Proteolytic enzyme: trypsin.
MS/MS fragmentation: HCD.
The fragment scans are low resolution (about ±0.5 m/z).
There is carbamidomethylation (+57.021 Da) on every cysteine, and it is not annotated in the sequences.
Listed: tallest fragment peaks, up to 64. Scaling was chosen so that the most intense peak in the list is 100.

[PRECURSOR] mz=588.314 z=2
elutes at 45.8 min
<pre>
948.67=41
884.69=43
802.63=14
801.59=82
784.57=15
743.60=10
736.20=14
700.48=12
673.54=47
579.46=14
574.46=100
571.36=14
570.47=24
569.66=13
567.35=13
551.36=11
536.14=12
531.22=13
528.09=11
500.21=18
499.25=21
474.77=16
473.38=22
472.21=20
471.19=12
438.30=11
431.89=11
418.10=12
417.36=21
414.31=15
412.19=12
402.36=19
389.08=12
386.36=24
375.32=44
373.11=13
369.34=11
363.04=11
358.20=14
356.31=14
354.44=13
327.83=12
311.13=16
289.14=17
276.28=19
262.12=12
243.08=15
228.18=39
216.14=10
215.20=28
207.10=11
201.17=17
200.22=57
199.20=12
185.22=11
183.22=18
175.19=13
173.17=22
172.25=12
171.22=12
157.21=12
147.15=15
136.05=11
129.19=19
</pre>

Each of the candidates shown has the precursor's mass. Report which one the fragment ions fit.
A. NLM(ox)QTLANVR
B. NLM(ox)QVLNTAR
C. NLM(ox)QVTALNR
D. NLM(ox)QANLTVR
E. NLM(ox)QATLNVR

Option C: NLM(ox)QVTALNR. Matched b and y ion counts: 8 for A, 9 for B, 12 for C, 9 for D and 9 for E.

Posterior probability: 99%
Fragment ions: 157.21: y1-H2O; 175.19: y1; 200.22: a2; 228.18: b2; 289.14: y2; 358.20: b3-NH3; 375.32: b3; 402.36: y3; 473.38: y4; 574.46: y5; 579.46: prec-H2O++; 673.54: y6; 784.57: y7-NH3; 801.59: y7; 802.63: y7 isotope; 948.67: y8